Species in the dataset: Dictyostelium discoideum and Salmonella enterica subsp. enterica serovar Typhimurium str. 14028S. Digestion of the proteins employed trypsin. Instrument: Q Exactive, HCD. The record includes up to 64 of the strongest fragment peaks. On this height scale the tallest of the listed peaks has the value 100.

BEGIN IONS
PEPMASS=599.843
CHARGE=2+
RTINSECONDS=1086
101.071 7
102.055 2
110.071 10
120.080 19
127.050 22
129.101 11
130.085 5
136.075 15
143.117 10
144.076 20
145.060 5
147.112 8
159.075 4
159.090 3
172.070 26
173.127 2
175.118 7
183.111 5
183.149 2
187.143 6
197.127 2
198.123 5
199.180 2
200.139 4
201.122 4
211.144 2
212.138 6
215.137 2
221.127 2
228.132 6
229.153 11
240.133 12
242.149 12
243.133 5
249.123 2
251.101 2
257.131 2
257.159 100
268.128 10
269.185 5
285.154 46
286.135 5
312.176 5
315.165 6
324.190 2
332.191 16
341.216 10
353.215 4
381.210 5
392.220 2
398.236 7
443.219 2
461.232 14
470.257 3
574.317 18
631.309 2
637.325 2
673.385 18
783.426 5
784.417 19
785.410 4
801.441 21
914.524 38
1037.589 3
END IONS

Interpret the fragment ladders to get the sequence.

The 2+ precursor at m/z 599.843 corresponds to a neutral mass of 1197.671 Da.

Beginning at water plus a proton (19.018), read the y ions from the C-terminus:
y1 147.112: +128.094 = K
y3 332.191: +185.079 = a gap, perhaps A + N, or G + Q
y4 461.232: +129.041 = E
y5 574.317: +113.085 = L/I
y6 673.385: +99.068 = V
y7 801.441: +128.056 = Q
y8 914.524: +113.083 = L/I
MH+ minus the last y ion: 284.15 = a gap, perhaps Q + R

With a proton (1.007) as the starting point, the b ladder from the N-terminus reads:
b1 172.070: +171.063 = N with the terminal +57.02
b2 285.154: +113.084 = L/I
b3 398.236: +113.082 = L/I

Result: (cam)-NLLQVLE[gap 185.079]K, incomplete where a mass is shown. L is written for L/I.

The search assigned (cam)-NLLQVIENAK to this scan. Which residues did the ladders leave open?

The gap of 185.079 is NA, calculated 185.080.
Peptide mass: 1197.672 Da (calculated).

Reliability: 85%
Peaks accounted for: 147.112 -> y(1), 332.191 -> y(3), 461.232 -> y(4), 574.317 -> y(5), 673.385 -> y(6), 801.441 -> y(7), 914.524 -> y(8), 172.070 -> b(1), 285.154 -> b(2), 398.236 -> b(3), 129.101 -> y(1)-H2O, 130.085 -> y(1)-NH3, 200.139 -> y(2)-H2O, 201.122 -> y(2)-NH3, 315.165 -> y(3)-NH3, 443.219 -> y(4)-H2O, 783.426 -> y(7)-H2O, 784.417 -> y(7)-NH3, 392.220 -> y(7)-H2O++, 268.128 -> b(2)-NH3, 381.210 -> b(3)-NH3, 144.076 -> a(1), 257.159 -> a(2), 215.137 -> internal IE-CO, 228.132 -> internal QV, 242.149 -> internal LQ, 243.133 -> internal IE, 341.216 -> internal LQV, 470.257 -> internal QVIE, 101.071 -> imm Q, 102.055 -> imm E